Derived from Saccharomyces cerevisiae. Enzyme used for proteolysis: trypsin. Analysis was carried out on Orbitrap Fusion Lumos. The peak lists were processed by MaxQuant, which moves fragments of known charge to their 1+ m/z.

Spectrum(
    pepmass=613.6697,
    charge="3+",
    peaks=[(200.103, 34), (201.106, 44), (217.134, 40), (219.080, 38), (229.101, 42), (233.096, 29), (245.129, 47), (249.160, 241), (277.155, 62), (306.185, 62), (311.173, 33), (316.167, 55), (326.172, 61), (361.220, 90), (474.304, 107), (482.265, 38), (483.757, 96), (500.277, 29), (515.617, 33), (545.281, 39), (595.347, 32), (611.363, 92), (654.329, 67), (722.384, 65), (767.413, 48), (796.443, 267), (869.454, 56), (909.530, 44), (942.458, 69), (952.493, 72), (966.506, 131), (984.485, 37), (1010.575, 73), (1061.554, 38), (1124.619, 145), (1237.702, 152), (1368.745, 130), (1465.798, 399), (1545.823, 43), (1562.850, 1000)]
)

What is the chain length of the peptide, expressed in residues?
16 residues.

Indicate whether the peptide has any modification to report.
Negative.

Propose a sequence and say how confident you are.
YIPPMLNTLGQHLSVR (secure, 99%)

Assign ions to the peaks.
201.106 internal PM-CO, 229.101 internal PM, 249.160 a2, 277.155 b2, 306.185 y5^2+, 361.220 y3, 474.304 y4, 611.363 y5, 654.329 internal PPMLNT, 796.443 y7, 909.530 y8, 1010.575 y9, 1124.619 y10, 1237.702 y11, 1368.745 y12, 1465.798 y13, 1545.823 y14-NH3, 1562.850 y14

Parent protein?
Nucleoporin NUP133 (NUP133, P36161), residues 545 to 560.

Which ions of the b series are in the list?
b2.

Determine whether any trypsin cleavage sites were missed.
The peptide contains none.

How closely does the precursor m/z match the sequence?
m/z (calc) = 613.6697; error = 0.0 ppm.